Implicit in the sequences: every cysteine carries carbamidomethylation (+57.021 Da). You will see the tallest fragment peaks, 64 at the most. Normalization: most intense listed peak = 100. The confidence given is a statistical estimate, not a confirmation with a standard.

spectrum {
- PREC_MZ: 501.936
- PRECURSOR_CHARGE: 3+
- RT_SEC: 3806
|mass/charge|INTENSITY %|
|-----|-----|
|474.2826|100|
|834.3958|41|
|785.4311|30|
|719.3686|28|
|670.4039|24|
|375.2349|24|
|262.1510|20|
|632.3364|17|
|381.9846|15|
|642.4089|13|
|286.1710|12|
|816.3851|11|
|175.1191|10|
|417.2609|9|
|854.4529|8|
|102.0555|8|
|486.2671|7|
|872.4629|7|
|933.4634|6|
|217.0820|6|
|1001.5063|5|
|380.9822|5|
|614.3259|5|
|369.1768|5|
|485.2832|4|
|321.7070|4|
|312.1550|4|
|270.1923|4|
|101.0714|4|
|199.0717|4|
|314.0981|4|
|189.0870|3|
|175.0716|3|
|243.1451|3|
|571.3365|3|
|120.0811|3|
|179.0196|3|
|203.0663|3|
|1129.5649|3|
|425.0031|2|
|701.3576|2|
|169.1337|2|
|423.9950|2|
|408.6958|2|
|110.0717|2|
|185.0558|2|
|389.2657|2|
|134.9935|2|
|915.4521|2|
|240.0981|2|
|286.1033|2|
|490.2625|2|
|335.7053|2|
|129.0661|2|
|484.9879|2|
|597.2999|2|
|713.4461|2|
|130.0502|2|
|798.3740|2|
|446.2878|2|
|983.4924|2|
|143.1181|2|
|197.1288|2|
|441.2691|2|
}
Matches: {"RLFGPVDSEQLSR": "very high, 99%"}
Modified residues: none; Theoretical neutral mass: 1502.7841 Da; Intensity explained: 89%; Cleavages seen: 11 of 12; Protein: Cyclin-dependent kinase inhibitor 1 (CDKN1A, P38936); Residues: 20-32; Organism: Homo sapiens; Measured neutral mass: 1502.786 Da; Residues whose order the peaks leave open: R1-L2
Fragment matches: 101.0714 -> imm. Q; 102.0555 -> imm. E; 120.0811 -> imm. F; 169.1337 -> int. PV-CO; 175.0716 -> int. DS-CO; 175.1191 -> y1; 185.0558 -> int. DS-H2O; 189.0870 -> int. SE-CO; 197.1288 -> int. PV; 199.0717 -> int. SE-H2O; 203.0663 -> int. DS; 217.0820 -> int. SE; 243.1451 -> y4-H2O^2; 262.1510 -> y2; 270.1923 -> b2; 286.1710 -> b5^2; 312.1550 -> int. PVD; 335.7053 -> b6^2; 369.1768 -> int. GPVD; 375.2349 -> y3; 389.2657 -> a3; 408.6958 -> y7-H2O^2; 417.2609 -> b3; 446.2878 -> a4; 474.2826 -> b4; 485.2832 -> y4-H2O; 486.2671 -> y4-NH3; 571.3365 -> b5; 614.3259 -> y5-H2O; 632.3364 -> y5; 642.4089 -> a6; 670.4039 -> b6; 701.3576 -> y6-H2O; 719.3686 -> y6; 785.4311 -> b7; 816.3851 -> y7-H2O; 834.3958 -> y7; 854.4529 -> b8-H2O; 872.4629 -> b8; 915.4521 -> y8-H2O; 933.4634 -> y8; 983.4924 -> b9-H2O; 1001.5063 -> b9; 1129.5649 -> b10

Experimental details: The sample was taken from Homo sapiens. Sample conditions: strain: U2OS; material: cells; method: Q Exactive HF. The sample was digested using trypsin. The method of fragmentation was HCD.